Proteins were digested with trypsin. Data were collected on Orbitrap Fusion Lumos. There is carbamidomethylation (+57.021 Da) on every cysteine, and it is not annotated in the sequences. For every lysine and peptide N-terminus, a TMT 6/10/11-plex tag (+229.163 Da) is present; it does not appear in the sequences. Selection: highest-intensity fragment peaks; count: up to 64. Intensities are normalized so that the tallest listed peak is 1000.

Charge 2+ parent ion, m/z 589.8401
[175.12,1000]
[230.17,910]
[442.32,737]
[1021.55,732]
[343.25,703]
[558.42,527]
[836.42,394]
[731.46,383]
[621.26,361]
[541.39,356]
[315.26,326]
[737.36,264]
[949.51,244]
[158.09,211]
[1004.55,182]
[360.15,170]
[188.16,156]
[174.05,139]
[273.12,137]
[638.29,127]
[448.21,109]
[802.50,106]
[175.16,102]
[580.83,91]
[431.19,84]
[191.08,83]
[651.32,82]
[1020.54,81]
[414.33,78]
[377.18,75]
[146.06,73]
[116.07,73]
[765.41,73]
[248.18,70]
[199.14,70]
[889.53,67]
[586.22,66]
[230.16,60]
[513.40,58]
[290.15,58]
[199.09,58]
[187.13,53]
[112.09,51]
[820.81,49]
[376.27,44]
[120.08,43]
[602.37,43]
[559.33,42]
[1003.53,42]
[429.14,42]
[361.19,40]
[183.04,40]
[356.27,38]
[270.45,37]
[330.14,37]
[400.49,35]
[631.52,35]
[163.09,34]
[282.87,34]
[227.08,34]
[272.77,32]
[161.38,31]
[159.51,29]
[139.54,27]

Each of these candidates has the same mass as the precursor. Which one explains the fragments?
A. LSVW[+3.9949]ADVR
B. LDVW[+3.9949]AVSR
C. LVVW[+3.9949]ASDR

It is C, LVVW[+3.9949]ASDR.

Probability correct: 90%
Explained peaks:
175.12,y1
230.17,whole tag
442.32,b2
343.25,b1
836.42,y7
731.46,b4
621.26,y5-NH3
541.39,b3
315.26,a1
737.36,y6
158.09,y1-NH3
1004.55,b7
360.15,y3-NH3
273.12,y2-NH3
638.29,y5
448.21,y4
802.50,b5
580.83,precursor-H2O++
431.19,y4-NH3
414.33,a2
377.18,y3
199.14,internal VV
889.53,b6
513.40,a3
290.15,y2
112.09,imm R-NH3
361.19,internal VW[+3.9949]A